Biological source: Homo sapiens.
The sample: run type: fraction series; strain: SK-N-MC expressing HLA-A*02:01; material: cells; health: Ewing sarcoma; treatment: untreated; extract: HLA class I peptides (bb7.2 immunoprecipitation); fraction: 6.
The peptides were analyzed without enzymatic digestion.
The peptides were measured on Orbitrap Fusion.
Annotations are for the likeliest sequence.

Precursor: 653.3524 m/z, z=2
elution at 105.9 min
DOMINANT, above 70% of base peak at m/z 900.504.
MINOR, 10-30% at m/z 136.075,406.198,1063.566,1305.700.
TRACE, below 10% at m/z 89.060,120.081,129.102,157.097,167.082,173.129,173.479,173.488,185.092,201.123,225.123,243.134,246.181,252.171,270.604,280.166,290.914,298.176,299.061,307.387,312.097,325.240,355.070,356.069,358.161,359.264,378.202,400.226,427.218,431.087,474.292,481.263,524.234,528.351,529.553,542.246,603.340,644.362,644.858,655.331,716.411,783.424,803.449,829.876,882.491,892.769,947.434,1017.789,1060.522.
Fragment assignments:
136.075	imm. Y
157.097	PS-CO internal
167.082	PS-H2O internal
173.129	SL-CO internal
185.092	PS internal
201.123	SL internal
225.123	b2-H2O
243.134	b2
246.181	y2
280.166	PSL-H2O internal
298.176	PSL internal
358.161	LED internal
359.264	y3
378.202	a3
406.198	b3
427.218	PSLE internal
474.292	y4
542.246	PSLED internal
603.340	y5
655.331	PSLEDL internal
803.449	y7
882.491	y8-H2O
900.504	y8
947.434	b8
1060.522	b9
1063.566	y9
1305.700	precursor
First choice: (ac)-SLYPSLEDLKV [very strong, 99%]
Bonds covered: 7 of 10
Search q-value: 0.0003
Observed mass: 1304.690 Da
Residues the ladder does not order: S1-L2, S5-L6, K10-V11